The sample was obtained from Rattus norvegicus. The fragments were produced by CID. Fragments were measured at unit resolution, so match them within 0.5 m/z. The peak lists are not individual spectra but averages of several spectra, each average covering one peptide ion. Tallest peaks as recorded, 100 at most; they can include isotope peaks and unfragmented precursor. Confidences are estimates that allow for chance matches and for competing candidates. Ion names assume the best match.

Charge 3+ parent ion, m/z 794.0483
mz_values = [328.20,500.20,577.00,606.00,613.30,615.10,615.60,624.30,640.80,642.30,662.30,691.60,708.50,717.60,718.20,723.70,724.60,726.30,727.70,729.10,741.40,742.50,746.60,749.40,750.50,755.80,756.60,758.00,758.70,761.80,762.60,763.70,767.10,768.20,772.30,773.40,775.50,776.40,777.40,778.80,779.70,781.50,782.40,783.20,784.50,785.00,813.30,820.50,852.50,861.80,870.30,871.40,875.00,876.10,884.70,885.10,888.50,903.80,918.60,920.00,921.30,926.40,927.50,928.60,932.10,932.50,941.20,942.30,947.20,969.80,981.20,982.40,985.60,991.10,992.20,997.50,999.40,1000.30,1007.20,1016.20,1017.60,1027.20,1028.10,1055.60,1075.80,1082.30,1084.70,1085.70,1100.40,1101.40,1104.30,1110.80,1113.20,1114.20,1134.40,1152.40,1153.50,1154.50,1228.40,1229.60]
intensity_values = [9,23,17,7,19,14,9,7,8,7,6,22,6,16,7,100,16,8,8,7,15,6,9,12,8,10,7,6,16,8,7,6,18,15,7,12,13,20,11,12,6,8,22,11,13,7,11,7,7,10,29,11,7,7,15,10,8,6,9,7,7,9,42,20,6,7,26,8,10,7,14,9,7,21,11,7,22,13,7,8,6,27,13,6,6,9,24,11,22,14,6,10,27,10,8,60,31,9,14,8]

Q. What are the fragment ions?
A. 328.20 = y3 +GDH, 500.20 = y5 +GD, 613.30 = y6 +L, 726.30 = y7 +L, 813.30 = y8 +S, 926.40 = y9 +L, 1152.40 = y11 +PE, 577.00 = y11++, 640.80 = y12++ +K, 691.60 = y13++ +T, 755.80 = y14++ +E, 820.50 = y15++ +E, 927.50 = y17++ +DV, 1084.70 = y19++ +WK, 723.70 = y19+++, 642.30 = b5, 741.40 = b6 +V, 870.30 = b7 +E, 999.40 = b8 +E, 1100.40 = b9 +T, 1228.40 = b10 +K, 615.10 = b10++, 784.50 = b13++ +PEL, 884.70 = b15++ +SL, 941.20 = b16++ +L, 1027.20 = b18++ +GD, 1113.20 = b20++ +GD, 624.30 = b5-H2O, 775.50 = b13-H2O++, 742.50 = b6 isotope, 871.40 = b7 isotope, 1000.30 = b8 isotope, 1101.40 = b9 isotope, 1153.50 = y11 isotope, 1229.60 = b10 isotope

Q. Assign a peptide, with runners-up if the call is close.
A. PDWKDVEETKPELSLLGDGDH
Conf.: 99%

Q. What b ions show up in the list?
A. b5, b6, b7, b8, b9, b10, b13, b15, b16, b18 and b20.

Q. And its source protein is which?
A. Isoamyl acetate-hydrolyzing esterase 1 homolog (Iah1, Q711G3), residues 229 to 249.

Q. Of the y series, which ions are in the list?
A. y3, y5, y6, y7, y8, y9, y11, y12, y13, y14, y15, y17 and y19.